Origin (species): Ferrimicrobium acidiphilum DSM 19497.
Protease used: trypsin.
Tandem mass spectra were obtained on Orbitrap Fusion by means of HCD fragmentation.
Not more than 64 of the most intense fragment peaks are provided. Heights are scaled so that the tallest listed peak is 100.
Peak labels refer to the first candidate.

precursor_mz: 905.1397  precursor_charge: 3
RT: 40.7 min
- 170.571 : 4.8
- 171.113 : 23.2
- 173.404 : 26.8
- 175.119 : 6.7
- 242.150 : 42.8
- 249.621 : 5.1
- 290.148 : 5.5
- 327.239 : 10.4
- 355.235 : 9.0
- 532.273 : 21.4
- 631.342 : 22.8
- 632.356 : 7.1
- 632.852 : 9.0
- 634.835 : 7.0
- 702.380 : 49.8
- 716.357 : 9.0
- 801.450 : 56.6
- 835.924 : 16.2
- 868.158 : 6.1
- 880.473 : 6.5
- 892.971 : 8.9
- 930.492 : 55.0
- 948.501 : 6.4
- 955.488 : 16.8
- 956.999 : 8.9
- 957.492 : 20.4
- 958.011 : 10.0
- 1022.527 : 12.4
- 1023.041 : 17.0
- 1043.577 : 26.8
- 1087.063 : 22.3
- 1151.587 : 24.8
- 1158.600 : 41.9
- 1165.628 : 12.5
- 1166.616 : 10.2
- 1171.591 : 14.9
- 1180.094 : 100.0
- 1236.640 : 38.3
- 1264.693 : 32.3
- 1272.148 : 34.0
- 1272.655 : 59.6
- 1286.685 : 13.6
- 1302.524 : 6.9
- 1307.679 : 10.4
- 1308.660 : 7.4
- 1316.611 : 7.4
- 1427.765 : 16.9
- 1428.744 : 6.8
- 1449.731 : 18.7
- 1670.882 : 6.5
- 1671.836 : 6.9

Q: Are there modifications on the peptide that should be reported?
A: No, none to report.

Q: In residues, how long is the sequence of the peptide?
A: Residue count: 24.

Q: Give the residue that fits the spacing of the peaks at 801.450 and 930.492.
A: The observed gap, 129.042, agrees with the residue mass of glutamate (E), 129.043.

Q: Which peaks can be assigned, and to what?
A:
171.113,b2
175.119,y1
242.150,b3
290.148,y2
327.239,a4
355.235,b4
532.273,y4
631.342,y5
632.852,b12²⁺
634.835,y11-H2O²⁺
702.380,y6
716.357,y12-H2O²⁺
801.450,y7
835.924,b15²⁺
930.492,y8
955.488,b9
956.999,b17²⁺
958.011,y16²⁺
1022.527,y17²⁺
1043.577,y9
1087.063,y18²⁺
1151.587,y19²⁺
1158.600,y10
1165.628,b11
1171.591,y20-NH3²⁺
1180.094,y20²⁺
1236.640,y21²⁺
1264.693,b12
1272.148,y22²⁺
1272.655,y22²⁺ 13C
1307.679,y23²⁺
1427.765,b13
1449.731,y12

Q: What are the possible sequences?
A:
1) VAALGEEERPLVYQDLEVAVLEDR	secure

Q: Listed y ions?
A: y1, y2, y4, y5, y6, y7, y8, y9, y10, y12, y16, y17, y18, y19, y20, y21, y22 and y23.

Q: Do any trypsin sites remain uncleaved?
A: No, none.

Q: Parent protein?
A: Proteasome subunit alpha 2 (prcA2, A0A0D8FY35), residues 183 to 206.